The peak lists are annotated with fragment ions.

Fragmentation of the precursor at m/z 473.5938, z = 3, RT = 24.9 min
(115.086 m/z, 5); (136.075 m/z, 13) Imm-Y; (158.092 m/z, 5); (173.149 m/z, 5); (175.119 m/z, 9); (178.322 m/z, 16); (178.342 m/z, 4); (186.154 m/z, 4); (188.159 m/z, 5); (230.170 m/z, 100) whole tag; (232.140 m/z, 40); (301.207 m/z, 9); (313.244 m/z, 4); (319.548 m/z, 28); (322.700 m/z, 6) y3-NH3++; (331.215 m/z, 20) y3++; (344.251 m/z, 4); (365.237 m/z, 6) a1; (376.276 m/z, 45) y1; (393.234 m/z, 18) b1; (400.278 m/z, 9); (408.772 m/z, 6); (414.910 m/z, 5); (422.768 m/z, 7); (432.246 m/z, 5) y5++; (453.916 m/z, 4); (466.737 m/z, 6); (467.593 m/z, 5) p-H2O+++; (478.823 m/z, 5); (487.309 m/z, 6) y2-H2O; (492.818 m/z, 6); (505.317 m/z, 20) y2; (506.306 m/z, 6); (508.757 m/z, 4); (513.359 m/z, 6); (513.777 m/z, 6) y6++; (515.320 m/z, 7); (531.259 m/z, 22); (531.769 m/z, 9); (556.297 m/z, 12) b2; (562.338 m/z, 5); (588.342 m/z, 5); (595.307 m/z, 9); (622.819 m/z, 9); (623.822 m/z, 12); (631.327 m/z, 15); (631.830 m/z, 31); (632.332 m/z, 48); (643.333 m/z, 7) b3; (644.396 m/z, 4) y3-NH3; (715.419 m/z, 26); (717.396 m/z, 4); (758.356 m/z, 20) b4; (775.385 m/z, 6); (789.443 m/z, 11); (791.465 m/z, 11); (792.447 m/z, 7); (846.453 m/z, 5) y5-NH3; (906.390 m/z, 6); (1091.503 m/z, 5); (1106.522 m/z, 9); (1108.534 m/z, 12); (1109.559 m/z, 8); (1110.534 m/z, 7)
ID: (+229.16)-YYSDREK(+229.16)
Match probability: 99%
Other candidates: none close
Chemical formula: C58[13C]8H101N13[15N]2O19 | Precursor mass error: -0.8 ppm | Bond coverage: 6 of 6

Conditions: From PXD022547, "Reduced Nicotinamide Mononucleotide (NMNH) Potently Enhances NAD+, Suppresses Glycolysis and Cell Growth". The sample material stems from Homo sapiens. The sample: material: cultured cells. Proteolytic enzyme: trypsin. Which instrument and fragmentation? Orbitrap Fusion Lumos and HCD.